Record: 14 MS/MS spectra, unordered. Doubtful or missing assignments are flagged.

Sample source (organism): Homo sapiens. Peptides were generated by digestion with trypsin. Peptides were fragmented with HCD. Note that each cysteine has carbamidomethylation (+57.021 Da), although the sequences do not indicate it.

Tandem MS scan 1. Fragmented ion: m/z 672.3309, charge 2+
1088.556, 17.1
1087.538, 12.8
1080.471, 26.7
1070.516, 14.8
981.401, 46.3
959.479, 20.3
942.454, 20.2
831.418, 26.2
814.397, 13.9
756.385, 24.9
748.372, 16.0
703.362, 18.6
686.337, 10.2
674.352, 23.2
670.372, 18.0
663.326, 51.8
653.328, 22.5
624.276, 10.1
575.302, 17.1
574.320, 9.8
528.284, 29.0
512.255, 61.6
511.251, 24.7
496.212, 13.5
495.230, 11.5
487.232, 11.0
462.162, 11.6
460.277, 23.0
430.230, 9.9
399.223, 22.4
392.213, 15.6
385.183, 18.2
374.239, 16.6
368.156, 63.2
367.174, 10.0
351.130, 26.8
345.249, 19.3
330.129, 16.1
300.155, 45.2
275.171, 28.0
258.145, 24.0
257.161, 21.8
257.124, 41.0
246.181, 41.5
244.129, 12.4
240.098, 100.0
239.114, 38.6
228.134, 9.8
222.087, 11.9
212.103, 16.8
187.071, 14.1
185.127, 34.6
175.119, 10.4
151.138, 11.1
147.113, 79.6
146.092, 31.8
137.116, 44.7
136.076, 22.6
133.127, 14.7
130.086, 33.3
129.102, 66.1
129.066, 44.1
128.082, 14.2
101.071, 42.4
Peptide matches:
* QQQQQQN[+0.9840]DVVK	85%
* QQQQQQ[+0.9840]NDVVK	10%
The site of the modification is ambiguous.
What each peak is, assuming the first: 101.07 -> a1 | 129.10 -> y1-H2O | 130.09 -> y1-NH3 | 147.11 -> y1 | 239.11 -> b2-H2O | 240.10 -> b2-NH3 | 246.18 -> y2 | 257.12 -> b2 | 330.13 -> internal-N[+0.9840]DV | 345.25 -> y3 | 367.17 -> b3-H2O | 368.16 -> b3-NH3 | 385.18 -> b3 | 460.28 -> y4 | 495.23 -> b4-H2O | 496.21 -> b4-NH3 | 575.30 -> y5 | 624.28 -> b5-NH3 | 663.33 -> p-H2O(2+) | 686.34 -> y6-NH3 | 703.36 -> y6 | 814.40 -> y7-NH3 | 831.42 -> y7 | 942.45 -> y8-NH3 | 959.48 -> y8 | 981.40 -> b8-H2O | 1070.52 -> y9-NH3 | 1080.47 -> b9-H2O | 1087.54 -> y9

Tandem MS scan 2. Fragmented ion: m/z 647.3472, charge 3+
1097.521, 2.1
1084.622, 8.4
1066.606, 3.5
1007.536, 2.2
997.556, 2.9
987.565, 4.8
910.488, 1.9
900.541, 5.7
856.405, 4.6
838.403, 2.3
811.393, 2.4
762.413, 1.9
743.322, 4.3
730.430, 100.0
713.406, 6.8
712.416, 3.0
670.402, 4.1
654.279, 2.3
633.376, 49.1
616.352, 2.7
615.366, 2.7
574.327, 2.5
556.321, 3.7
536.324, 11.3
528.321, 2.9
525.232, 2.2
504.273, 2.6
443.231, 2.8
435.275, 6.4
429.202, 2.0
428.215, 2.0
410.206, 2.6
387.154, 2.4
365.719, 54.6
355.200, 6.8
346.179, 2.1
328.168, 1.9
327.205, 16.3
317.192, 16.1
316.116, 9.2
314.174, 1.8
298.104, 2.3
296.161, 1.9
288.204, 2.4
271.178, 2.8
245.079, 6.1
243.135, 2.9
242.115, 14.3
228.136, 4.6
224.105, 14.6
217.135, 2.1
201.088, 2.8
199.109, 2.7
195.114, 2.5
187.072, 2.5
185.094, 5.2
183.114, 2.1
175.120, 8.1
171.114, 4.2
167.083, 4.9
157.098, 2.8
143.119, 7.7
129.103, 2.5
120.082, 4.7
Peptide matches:
* GGLEADEALPSGLPPTFIR	99%
What each peak is: 120.08 -> imm(F) | 143.12 -> internal-GL-CO | 157.10 -> internal-PS-CO | 167.08 -> internal-PS-H2O | 171.11 -> internal-GL | 175.12 -> y1 | 185.09 -> internal-PS | 187.07 -> internal-AD | 195.11 -> internal-PP | 199.11 -> internal-PT | 201.09 -> internal-EA | 224.11 -> internal-PSG-H2O | 228.14 -> b3 | 242.12 -> internal-PSG | 243.14 -> internal-LE | 245.08 -> internal-DE | 271.18 -> y2-NH3 | 288.20 -> y2 | 296.16 -> internal-PPT | 298.10 -> internal-EAD-H2O | 314.17 -> internal-LEA | 316.12 -> internal-EAD | 317.19 -> y5(2+) | 328.17 -> internal-PTF-H2O | 346.18 -> internal-PTF | 355.20 -> internal-LPSG | 365.72 -> y6(2+) | 387.15 -> internal-ADEA | 410.21 -> b5-H2O | 428.22 -> b5 | 429.20 -> internal-LEAD | 435.28 -> y3 | 443.23 -> internal-PPTF | 525.23 -> b6-H2O | 536.32 -> y4 | 556.32 -> internal-PPTFI | 615.37 -> y5-H2O | 616.35 -> y5-NH3 | 633.38 -> y5 | 654.28 -> b7-H2O | 712.42 -> y6-H2O | 713.41 -> y6-NH3 | 730.43 -> y6 | 743.32 -> b8 | 838.40 -> b9-H2O | 856.41 -> b9 | 900.54 -> y8 | 987.57 -> y9 | 1066.61 -> y10-H2O | 1084.62 -> y10 | 1097.52 -> b12

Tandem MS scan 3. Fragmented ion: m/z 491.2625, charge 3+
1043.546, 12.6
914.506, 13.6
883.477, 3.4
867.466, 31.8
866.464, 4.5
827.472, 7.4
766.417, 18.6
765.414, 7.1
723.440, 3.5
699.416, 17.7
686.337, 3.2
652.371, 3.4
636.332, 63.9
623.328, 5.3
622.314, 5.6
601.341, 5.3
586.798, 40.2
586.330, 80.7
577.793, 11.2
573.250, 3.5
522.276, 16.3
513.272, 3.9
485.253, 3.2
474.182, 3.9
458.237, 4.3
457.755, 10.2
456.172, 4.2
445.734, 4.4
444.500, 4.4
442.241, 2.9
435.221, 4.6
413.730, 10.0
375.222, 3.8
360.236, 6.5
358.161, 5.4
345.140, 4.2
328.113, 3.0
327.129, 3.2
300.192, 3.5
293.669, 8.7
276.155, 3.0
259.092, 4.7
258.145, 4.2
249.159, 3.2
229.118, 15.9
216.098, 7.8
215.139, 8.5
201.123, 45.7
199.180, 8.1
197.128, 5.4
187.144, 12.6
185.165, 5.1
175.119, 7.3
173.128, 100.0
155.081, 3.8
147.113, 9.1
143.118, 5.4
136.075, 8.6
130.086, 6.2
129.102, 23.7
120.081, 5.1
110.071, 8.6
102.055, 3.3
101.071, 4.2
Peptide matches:
* SLVEESQLPEGRK	99%
What each peak is: 101.07 -> imm(Q) | 102.06 -> imm(E) | 129.10 -> y1-H2O | 130.09 -> y1-NH3 | 147.11 -> y1 | 173.13 -> a2 | 201.12 -> b2 | 216.10 -> internal-SQ | 229.12 -> internal-VE | 259.09 -> internal-EE | 293.67 -> y5(2+) | 300.19 -> b3 | 327.13 -> internal-ESQ-H2O | 345.14 -> internal-ESQ | 358.16 -> internal-VEE | 360.24 -> y3 | 457.76 -> y8(2+) | 474.18 -> internal-EESQ | 513.27 -> y9-H2O(2+) | 522.28 -> y9(2+) | 577.79 -> y10-H2O(2+) | 586.33 -> y5 | 586.80 -> y10(2+) | 636.33 -> y11(2+) | 699.42 -> y6 | 827.47 -> y7 | 914.51 -> y8 | 1043.55 -> y9

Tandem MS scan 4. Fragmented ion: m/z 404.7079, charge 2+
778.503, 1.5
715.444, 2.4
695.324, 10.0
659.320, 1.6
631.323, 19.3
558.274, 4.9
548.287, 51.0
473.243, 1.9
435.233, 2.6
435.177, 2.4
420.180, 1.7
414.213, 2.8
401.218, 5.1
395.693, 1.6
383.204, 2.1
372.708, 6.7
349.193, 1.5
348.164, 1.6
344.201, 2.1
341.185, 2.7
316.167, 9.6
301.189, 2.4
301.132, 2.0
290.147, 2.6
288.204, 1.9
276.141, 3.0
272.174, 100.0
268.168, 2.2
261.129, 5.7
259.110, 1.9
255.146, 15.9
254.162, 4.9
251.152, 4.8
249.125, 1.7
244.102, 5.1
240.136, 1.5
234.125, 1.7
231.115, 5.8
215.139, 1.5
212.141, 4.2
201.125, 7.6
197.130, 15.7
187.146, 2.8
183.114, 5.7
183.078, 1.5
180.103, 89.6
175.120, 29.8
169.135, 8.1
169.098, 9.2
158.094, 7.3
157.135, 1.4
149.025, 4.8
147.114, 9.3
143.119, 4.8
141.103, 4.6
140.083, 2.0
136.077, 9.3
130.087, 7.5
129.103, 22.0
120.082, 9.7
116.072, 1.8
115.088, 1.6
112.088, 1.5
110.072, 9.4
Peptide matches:
* LM[+15.9949]FEPR	99%
What each peak is: 112.09 -> imm(R-NH3) | 120.08 -> imm(F) | 158.09 -> y1-NH3 | 175.12 -> y1 | 197.13 -> b2-CH4SO | 254.16 -> y2-H2O | 255.15 -> y2-NH3 | 261.13 -> b2 | 272.17 -> y2 | 316.17 -> y5-CH4SO(2+) | 344.20 -> b3-CH4SO | 348.16 -> y5(2+) | 372.71 -> p-CH4SO(2+) | 383.20 -> y3-H2O | 401.22 -> y3 | 473.24 -> b4-CH4SO | 548.29 -> y4 | 631.32 -> y5-CH4SO | 695.32 -> y5

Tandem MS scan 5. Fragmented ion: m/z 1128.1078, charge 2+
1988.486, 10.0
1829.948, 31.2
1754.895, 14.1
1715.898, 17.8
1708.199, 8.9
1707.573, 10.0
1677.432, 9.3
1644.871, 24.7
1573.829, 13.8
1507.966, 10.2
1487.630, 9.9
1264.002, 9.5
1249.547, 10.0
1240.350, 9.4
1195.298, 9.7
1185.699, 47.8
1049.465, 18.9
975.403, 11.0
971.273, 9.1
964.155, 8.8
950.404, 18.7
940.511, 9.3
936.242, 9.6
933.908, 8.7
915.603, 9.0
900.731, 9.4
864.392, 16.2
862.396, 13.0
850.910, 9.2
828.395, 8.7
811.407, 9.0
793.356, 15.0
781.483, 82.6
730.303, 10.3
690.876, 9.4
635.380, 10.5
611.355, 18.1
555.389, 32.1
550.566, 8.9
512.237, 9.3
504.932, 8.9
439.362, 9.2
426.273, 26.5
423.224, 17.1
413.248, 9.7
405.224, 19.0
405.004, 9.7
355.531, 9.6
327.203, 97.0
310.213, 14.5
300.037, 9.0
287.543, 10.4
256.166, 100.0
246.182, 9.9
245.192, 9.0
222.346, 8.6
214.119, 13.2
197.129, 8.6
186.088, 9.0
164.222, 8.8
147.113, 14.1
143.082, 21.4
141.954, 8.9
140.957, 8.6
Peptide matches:
* [+43.0058]-VLAVNAAGESDPAHVPEPVLVK	99%
What each peak is: 143.08 -> b1 | 147.11 -> y1 | 186.09 -> internal-NA | 197.13 -> internal-VP | 214.12 -> internal-VN | 246.18 -> y2 | 256.17 -> b2 | 310.21 -> internal-PVL | 327.20 -> b3 | 405.22 -> internal-PAHV | 423.22 -> internal-VPEP | 426.27 -> b4 | 555.39 -> y5 | 611.36 -> b6 | 635.38 -> internal-PEPVLV | 781.48 -> y7 | 850.91 -> b17(2+) | 1185.70 -> y11 | 1573.83 -> y15 | 1644.87 -> y16 | 1715.90 -> y17 | 1829.95 -> y18

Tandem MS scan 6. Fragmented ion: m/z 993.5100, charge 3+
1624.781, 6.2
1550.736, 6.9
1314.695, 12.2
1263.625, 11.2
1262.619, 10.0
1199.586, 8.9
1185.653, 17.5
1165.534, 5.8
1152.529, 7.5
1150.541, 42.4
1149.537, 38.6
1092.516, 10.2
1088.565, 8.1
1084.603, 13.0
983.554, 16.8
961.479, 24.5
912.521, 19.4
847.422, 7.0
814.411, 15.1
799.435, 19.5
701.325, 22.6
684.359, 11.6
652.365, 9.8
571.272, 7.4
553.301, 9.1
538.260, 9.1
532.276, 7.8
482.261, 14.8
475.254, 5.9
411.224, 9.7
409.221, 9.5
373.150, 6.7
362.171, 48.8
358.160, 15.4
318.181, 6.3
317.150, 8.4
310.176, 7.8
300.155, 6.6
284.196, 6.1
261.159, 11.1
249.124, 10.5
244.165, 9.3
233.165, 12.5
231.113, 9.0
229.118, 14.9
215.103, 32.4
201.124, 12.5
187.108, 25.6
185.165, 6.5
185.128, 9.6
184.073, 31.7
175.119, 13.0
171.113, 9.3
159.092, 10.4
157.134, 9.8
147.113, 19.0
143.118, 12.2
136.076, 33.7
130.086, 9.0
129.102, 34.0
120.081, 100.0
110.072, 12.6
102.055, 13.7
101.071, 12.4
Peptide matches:
* LDELGGVYLQFEEGLETTALFVAATYK at M+1	90%
What each peak is: 101.07 -> imm(Q) | 102.06 -> imm(E) | 120.08 -> imm(F) | 129.10 -> y1-H2O | 130.09 -> y1-NH3 | 136.08 -> imm(Y) | 147.11 -> y1 | 201.12 -> a2 | 229.12 -> b2 | 300.16 -> internal-ELG | 310.18 -> y2 | 318.18 -> internal-FVA | 358.16 -> b3 | 411.22 -> y3 | 482.26 -> y4 | 553.30 -> y5 | 652.37 -> y6 | 684.36 -> b7 | 799.44 -> y7 | 847.42 -> b8 | 912.52 -> y8 | 983.55 -> y9 | 1084.60 -> y10 | 1088.57 -> b10 | 1185.65 -> y11 | 1314.70 -> y12 | 1550.74 -> b14

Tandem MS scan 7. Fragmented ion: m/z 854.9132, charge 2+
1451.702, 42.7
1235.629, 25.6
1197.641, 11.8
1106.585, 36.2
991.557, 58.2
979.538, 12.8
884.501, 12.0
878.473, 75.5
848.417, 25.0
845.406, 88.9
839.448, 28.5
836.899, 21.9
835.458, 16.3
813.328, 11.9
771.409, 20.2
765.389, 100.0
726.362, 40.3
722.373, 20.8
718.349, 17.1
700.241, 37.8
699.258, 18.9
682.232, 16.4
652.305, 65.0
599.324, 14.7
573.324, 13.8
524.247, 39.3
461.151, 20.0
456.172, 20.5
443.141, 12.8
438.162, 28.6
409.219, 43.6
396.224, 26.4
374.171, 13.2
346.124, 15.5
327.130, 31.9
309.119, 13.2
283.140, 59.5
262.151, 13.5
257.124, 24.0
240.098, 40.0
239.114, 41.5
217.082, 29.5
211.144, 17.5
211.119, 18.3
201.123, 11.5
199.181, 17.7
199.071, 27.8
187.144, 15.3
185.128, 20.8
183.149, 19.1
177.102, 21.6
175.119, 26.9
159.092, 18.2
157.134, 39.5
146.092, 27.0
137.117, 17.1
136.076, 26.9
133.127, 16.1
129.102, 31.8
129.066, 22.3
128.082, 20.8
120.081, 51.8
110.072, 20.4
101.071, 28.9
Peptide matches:
* QQSEEDLLLQDFSR at M+1	90%
What each peak is: 101.07 -> a1 | 120.08 -> imm(F) | 175.12 -> y1 | 199.07 -> internal-SE-H2O | 217.08 -> internal-SE | 239.11 -> b2-H2O | 240.10 -> b2-NH3 | 257.12 -> b2 | 262.15 -> y2 | 327.13 -> b3-NH3 | 346.12 -> internal-SEE | 409.22 -> y3 | 456.17 -> b4-NH3 | 461.15 -> internal-SEED | 524.25 -> y4 | 652.31 -> y5 | 699.26 -> b6-H2O | 700.24 -> b6-NH3 | 765.39 -> y6 | 813.33 -> b7-NH3 | 845.41 -> p-H2O(2+) | 878.47 -> y7 | 991.56 -> y8 | 1106.59 -> y9 | 1235.63 -> y10 | 1451.70 -> y12

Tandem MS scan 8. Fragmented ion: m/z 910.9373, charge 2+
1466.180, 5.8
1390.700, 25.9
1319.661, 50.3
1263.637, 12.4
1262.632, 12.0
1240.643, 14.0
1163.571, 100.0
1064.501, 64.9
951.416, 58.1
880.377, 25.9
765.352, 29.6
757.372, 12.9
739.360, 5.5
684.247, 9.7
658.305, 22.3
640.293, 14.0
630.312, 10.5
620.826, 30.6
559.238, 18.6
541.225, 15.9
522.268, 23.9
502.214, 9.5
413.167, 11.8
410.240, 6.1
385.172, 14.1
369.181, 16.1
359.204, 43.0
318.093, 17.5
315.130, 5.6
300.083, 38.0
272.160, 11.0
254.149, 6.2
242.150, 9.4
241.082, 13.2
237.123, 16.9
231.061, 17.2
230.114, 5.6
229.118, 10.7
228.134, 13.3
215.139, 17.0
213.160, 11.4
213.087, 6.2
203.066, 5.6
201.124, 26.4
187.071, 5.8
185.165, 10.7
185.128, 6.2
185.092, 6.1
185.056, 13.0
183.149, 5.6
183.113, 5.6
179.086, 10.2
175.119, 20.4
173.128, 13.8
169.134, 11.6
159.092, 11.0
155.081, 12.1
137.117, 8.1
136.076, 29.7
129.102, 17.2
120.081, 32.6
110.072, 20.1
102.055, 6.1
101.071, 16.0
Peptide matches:
* N[+0.9840]DSLAGVVIADNEYPSR	99%
What each peak is: 102.06 -> imm(E) | 136.08 -> imm(Y) | 173.13 -> internal-SL-CO | 175.12 -> y1 | 183.11 -> internal-SL-H2O | 185.09 -> internal-PS | 185.13 -> internal-LA | 185.17 -> internal-VI-CO | 187.07 -> internal-AD | 201.12 -> internal-SL | 203.07 -> a2 | 213.16 -> internal-VI | 228.13 -> internal-AGV | 231.06 -> b2 | 242.15 -> internal-LAG | 254.15 -> internal-SLA-H2O | 272.16 -> internal-SLA | 300.08 -> b3-H2O | 318.09 -> b3 | 359.20 -> y3 | 413.17 -> b4-H2O | 502.21 -> b5 | 522.27 -> y4 | 541.23 -> b6-H2O | 559.24 -> b6 | 630.31 -> a7 | 640.29 -> b7-H2O | 658.31 -> b7 | 739.36 -> b8-H2O | 757.37 -> b8 | 765.35 -> y6 | 880.38 -> y7 | 951.42 -> y8 | 1064.50 -> y9 | 1163.57 -> y10 | 1262.63 -> y11 | 1263.64 -> y11+i | 1319.66 -> y12 | 1390.70 -> y13

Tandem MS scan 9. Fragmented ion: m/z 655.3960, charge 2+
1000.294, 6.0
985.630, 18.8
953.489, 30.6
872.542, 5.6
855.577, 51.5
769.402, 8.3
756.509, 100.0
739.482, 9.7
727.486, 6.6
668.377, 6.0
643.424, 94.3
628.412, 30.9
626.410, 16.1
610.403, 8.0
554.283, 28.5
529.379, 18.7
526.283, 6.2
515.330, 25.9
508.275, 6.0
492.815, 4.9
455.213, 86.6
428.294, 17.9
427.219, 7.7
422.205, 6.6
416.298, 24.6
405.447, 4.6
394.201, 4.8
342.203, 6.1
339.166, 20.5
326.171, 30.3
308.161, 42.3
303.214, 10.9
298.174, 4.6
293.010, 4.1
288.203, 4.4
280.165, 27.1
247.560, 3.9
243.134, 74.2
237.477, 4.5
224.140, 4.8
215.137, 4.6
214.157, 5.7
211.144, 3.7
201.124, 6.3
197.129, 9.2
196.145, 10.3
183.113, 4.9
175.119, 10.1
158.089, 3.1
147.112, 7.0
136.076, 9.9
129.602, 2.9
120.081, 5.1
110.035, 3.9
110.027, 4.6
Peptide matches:
* [-17.0265]-QTLEVINLLRK	99%
What each peak is: 147.11 -> y1 | 197.13 -> internal-TL-H2O | 215.14 -> internal-TL | 243.13 -> internal-LE | 298.17 -> a3 | 303.21 -> y2 | 308.16 -> b3-H2O | 326.17 -> b3 | 342.20 -> internal-LEV | 416.30 -> y3 | 427.22 -> a4 | 428.29 -> y7(2+) | 455.21 -> b4 | 492.82 -> y8(2+) | 526.28 -> a5 | 529.38 -> y4 | 554.28 -> b5 | 643.42 -> y5 | 739.48 -> y6-NH3 | 756.51 -> y6 | 855.58 -> y7

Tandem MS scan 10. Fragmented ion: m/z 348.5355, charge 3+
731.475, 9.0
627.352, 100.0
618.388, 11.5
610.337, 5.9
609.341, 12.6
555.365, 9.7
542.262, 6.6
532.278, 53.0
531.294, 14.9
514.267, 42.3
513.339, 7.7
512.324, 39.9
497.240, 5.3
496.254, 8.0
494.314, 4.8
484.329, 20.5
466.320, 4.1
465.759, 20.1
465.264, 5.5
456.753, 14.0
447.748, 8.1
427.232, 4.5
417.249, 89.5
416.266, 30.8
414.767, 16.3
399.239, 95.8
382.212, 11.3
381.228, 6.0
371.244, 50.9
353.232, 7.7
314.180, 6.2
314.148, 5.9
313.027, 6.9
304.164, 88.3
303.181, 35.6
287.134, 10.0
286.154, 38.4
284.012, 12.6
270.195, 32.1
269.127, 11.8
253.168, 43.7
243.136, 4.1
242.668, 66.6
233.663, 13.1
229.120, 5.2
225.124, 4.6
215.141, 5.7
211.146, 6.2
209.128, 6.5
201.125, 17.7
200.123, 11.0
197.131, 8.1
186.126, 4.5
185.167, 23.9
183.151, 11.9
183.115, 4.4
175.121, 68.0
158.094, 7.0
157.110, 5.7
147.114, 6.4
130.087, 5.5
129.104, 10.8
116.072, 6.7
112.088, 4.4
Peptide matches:
* LRELDLQ[+0.9840]R	99%
What each peak is: 112.09 -> imm(R-NH3) | 157.11 -> y1-H2O | 158.09 -> y1-NH3 | 175.12 -> y1 | 200.12 -> b3(2+) | 201.13 -> internal-LD-CO | 209.13 -> y3(2+) | 215.14 -> internal-EL-CO | 225.12 -> internal-EL-H2O | 229.12 -> internal-LD | 243.14 -> internal-EL | 253.17 -> b2-NH3 | 270.20 -> b2 | 286.15 -> y2-H2O | 287.13 -> y2-NH3 | 304.16 -> y2 | 314.18 -> b5(2+) | 371.24 -> a3 | 381.23 -> b3-H2O | 382.21 -> b3-NH3 | 399.24 -> b3 | 417.25 -> y3 | 456.75 -> y7-H2O(2+) | 465.76 -> y7(2+) | 484.33 -> a4 | 494.31 -> b4-H2O | 512.32 -> b4 | 514.27 -> y4-H2O | 532.28 -> y4 | 609.34 -> b5-H2O | 627.35 -> b5

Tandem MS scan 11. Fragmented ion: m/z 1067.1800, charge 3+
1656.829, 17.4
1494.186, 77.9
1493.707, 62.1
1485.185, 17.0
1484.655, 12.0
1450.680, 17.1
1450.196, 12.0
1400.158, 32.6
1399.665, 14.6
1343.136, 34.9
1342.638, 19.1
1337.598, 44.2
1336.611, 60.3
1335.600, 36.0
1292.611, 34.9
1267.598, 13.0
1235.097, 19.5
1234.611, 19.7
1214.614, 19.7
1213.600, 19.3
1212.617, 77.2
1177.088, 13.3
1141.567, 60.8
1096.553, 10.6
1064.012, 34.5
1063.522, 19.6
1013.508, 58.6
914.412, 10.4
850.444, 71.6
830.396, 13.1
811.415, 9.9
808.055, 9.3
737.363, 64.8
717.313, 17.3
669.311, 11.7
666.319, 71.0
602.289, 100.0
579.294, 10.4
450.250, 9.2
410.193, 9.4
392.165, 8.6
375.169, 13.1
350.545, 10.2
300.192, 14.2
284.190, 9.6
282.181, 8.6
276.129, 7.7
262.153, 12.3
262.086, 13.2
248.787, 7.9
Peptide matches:
* VLSTNTDDN[+0.9840]IGGAHFTETLAQYLASEFQR	50%
* VLSTN[+0.9840]TDDNIGGAHFTETLAQYLASEFQR	40%
* VLSTNTDDNIGGAHFTETLAQYLASEFQR at M+1	10%
What each peak is, assuming the first: 282.18 -> b3-H2O | 300.19 -> b3 | 450.25 -> y3 | 579.29 -> y4 | 666.32 -> y5 | 737.36 -> y6 | 850.44 -> y7 | 1013.51 -> y8 | 1063.52 -> y19(2+) | 1141.57 -> y9 | 1212.62 -> y10 | 1235.10 -> y22(2+) | 1267.60 -> b24(2+) | 1292.61 -> y23(2+) | 1343.14 -> y24(2+) | 1400.16 -> y25(2+) | 1450.68 -> y26(2+) | 1485.19 -> y27-H2O(2+) | 1494.19 -> y27(2+) | 1656.83 -> y14

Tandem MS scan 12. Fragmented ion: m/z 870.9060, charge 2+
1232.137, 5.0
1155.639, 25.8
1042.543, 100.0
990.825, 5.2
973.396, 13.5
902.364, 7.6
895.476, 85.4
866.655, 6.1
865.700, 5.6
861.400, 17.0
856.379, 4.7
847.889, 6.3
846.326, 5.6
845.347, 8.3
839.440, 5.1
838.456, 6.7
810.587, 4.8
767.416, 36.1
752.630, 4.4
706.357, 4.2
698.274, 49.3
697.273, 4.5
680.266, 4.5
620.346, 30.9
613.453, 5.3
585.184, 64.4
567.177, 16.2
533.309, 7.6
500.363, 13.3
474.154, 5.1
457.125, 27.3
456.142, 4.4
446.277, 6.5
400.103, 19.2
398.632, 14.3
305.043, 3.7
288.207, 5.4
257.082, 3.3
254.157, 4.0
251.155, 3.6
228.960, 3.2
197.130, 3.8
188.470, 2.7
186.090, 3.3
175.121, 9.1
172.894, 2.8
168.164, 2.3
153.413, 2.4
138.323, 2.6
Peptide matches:
* [+42.0106]-DQDGQIFGAFSSSAIR	99%
What each peak is: 175.12 -> y1 | 186.09 -> internal-GQ | 288.21 -> y2 | 446.28 -> y4 | 533.31 -> y5 | 620.35 -> y6 | 767.42 -> y7 | 838.46 -> y8 | 895.48 -> y9 | 1042.54 -> y10 | 1155.64 -> y11

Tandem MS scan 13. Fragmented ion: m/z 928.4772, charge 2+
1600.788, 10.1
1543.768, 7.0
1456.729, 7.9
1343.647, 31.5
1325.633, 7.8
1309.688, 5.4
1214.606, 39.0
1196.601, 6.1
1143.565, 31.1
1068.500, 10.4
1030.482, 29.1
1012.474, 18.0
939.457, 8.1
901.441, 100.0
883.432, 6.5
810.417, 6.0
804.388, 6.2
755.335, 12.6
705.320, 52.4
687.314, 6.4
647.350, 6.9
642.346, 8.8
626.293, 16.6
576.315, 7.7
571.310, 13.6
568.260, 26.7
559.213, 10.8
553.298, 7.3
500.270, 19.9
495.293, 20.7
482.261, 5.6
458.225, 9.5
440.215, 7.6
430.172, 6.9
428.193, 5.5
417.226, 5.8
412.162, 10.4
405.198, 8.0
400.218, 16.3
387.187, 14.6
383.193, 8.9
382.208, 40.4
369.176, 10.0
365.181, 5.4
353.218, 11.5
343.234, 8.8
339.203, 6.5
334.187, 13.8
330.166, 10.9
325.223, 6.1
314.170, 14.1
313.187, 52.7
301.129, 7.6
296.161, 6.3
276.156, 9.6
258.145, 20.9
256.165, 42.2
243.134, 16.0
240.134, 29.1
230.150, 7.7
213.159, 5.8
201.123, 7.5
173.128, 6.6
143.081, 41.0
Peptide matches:
* [+43.0058]-VLGSLEALEPVHYEEK	99%
What each peak is: 143.08 -> b1 | 173.13 -> internal-SL-CO | 201.12 -> internal-SL | 243.13 -> internal-LE | 256.17 -> b2 | 258.15 -> y2-H2O | 276.16 -> y2 | 296.16 -> internal-LEA-H2O | 301.13 -> internal-HY | 313.19 -> b3 | 314.17 -> internal-LEA | 330.17 -> internal-SLE | 334.19 -> internal-PVH | 382.21 -> b4-H2O | 387.19 -> y3-H2O | 400.22 -> b4 | 405.20 -> y3 | 412.16 -> internal-HYE-H2O | 430.17 -> internal-HYE | 495.29 -> b5-H2O | 559.21 -> internal-HYEE | 568.26 -> y4 | 626.29 -> internal-PVHYE | 642.35 -> b6 | 687.31 -> y5-H2O | 705.32 -> y5 | 755.34 -> internal-PVHYEE | 804.39 -> y6 | 883.43 -> y7-H2O | 901.44 -> y7 | 1012.47 -> y8-H2O | 1030.48 -> y8 | 1143.57 -> y9 | 1196.60 -> y10-H2O | 1214.61 -> y10 | 1325.63 -> y11-H2O | 1343.65 -> y11 | 1456.73 -> y12 | 1543.77 -> y13 | 1600.79 -> y14

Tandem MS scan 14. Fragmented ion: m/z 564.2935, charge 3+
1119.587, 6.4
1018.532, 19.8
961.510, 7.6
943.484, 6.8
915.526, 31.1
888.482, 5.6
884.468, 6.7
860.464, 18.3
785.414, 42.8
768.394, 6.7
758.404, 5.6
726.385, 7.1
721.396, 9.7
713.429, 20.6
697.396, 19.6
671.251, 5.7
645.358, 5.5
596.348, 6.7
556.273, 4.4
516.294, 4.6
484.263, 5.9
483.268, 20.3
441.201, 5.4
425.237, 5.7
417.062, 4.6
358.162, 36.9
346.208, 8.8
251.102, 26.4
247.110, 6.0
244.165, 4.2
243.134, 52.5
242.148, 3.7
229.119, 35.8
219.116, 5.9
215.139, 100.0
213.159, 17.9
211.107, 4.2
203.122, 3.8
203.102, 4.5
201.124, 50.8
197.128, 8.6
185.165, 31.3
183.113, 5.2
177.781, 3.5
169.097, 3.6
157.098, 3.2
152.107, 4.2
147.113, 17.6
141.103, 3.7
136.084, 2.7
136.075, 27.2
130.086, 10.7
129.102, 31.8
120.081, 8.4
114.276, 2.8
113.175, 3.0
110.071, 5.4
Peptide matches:
* LEN[+0.9840]ITTGTYTIHAQK	99%
What each peak is: 110.07 -> imm(H) | 129.10 -> y1-H2O | 130.09 -> y1-NH3 | 136.08 -> imm(Y) | 147.11 -> y1 | 201.12 -> internal-N[+0.9840]I-CO | 203.10 -> internal-TT | 215.14 -> a2 | 229.12 -> internal-N[+0.9840]I | 243.13 -> b2 | 346.21 -> y3 | 358.16 -> b3 | 483.27 -> y4 | 596.35 -> y5 | 697.40 -> y6 | 860.46 -> y7 | 961.51 -> y8 | 1018.53 -> y9 | 1119.59 -> y10